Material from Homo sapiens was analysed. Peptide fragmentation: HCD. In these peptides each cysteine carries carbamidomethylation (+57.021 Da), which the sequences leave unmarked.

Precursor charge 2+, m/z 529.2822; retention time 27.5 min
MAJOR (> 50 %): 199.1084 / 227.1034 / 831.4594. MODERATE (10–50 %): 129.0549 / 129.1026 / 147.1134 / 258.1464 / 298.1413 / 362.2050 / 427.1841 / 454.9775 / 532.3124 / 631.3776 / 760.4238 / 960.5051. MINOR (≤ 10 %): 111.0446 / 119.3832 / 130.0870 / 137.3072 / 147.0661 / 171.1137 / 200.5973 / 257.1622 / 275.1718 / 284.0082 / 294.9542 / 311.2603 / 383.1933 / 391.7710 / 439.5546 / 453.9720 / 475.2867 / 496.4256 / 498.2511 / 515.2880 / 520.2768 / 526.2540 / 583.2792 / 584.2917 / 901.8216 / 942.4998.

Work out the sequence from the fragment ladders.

A neutral mass of 1056.550 Da follows from the precursor at m/z 529.2822 with charge 2+.

From a start of water plus a proton (19.018), the y ions read from the C-terminal end:
y1 147.1134: +128.0956 = K
y2 275.1718: +128.0584 = Q
y3 362.2050: +87.0332 = S
y4 475.2867: +113.0817 = L/I
y5 532.3124: +57.0257 = G
y6 631.3776: +99.0652 = V
y7 760.4238: +129.0462 = E
y8 831.4594: +71.0356 = A
y9 960.5051: +129.0457 = E
Gap from the last y ion to MH+: 97.05 = P

Series: b; read from: N-terminus; start: a proton (1.007):
b2 227.1034: +226.0961 = tentatively E + P, order unknown
b3 298.1413: +71.0379 = A
b4 427.1841: +129.0428 = E
b5 526.2540: +99.0699 = V
b6 583.2792: +57.0252 = G

Spectrum assigned to PEAEVGISQK (calc. 1056.545 Da). Caveat: nothing in these steps tells L from I.

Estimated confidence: 99%
Marked peaks:
- 147.1134: y(1)
- 275.1718: y(2)
- 362.2050: y(3)
- 475.2867: y(4)
- 532.3124: y(5)
- 631.3776: y(6)
- 760.4238: y(7)
- 831.4594: y(8)
- 960.5051: y(9)
- 227.1034: b(2)
- 298.1413: b(3)
- 427.1841: b(4)
- 526.2540: b(5)
- 583.2792: b(6)
- 129.1026: y(1)-H2O
- 130.0870: y(1)-NH3
- 257.1622: y(2)-H2O
- 258.1464: y(2)-NH3
- 515.2880: y(5)-NH3
- 942.4998: y(9)-H2O
- 199.1084: a(2)
- 520.2768: precursor-H2O^2
- 171.1137: internal GI